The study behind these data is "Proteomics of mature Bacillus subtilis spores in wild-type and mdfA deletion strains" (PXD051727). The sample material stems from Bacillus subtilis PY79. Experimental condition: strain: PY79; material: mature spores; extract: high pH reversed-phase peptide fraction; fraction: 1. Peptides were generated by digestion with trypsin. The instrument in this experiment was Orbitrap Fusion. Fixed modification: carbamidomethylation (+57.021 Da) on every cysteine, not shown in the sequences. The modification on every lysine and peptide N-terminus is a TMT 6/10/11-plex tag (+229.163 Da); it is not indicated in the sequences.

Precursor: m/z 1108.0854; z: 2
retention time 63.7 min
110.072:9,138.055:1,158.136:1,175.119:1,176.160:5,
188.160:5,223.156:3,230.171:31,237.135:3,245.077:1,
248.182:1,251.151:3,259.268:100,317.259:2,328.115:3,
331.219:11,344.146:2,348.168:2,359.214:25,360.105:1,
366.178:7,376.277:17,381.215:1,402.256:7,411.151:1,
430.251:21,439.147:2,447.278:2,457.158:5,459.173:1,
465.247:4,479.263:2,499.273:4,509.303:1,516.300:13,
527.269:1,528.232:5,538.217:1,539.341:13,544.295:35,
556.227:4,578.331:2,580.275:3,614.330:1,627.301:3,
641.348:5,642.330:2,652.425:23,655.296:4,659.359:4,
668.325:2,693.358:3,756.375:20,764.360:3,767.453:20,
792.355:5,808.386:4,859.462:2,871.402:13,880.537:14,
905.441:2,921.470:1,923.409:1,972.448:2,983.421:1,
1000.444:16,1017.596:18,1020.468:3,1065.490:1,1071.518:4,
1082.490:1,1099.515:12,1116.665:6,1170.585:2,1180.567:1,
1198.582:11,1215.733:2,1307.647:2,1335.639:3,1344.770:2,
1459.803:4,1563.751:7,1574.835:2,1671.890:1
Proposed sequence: EANPN[Deamidated]DEVVHIDLYK
Reliability: high, 99%
Chemical formula: C93[13C]8H157N21[15N]2O32 | Precursor error: -0.5 ppm | Intensity explained: 71% | Protein match: FMN-dependent NADH:quinone oxidoreductase 2 (azoR2, O32224) | Position in protein: 32-46 | Taxon: Bacillus subtilis
Peak assignments: 376.277 = y1, 539.341 = y2, 652.425 = y3, 767.453 = y4, 880.537 = y5, 1017.596 = y6, 1116.665 = y7, 1215.733 = y8, 1344.770 = y9, 1459.803 = y10, 1574.835 = y11, 1671.890 = y12, 359.214 = b1, 430.251 = b2, 544.295 = b3, 641.348 = b4, 756.375 = b5, 871.402 = b6, 1000.444 = b7, 1099.515 = b8, 1198.582 = b9, 1335.639 = b10, 668.325 = b10 2+, 1563.751 = b12, 527.269 = b3-NH3, 983.421 = b7-NH3, 1082.490 = b8-NH3, 1180.567 = b9-H2O, 331.219 = a1, 402.256 = a2, 516.300 = a3, 972.448 = a7, 1071.518 = a8, 1170.585 = a9, 1307.647 = a10, 223.156 = int(HI-CO), 237.135 = int(VH), 245.077 = int(DE), 251.151 = int(HI), 328.115 = int(PN[Deamidated]D), 344.146 = int(DEV), 360.105 = int(N[Deamidated]DE), 366.178 = int(HID), 457.158 = int(PN[Deamidated]DE), 459.173 = int(N[Deamidated]DEV), 465.247 = int(EVVH), 479.263 = int(HIDL), 556.227 = int(PN[Deamidated]DEV), 655.296 = int(PN[Deamidated]DEVV), 110.072 = immonium H, 230.171 = whole tag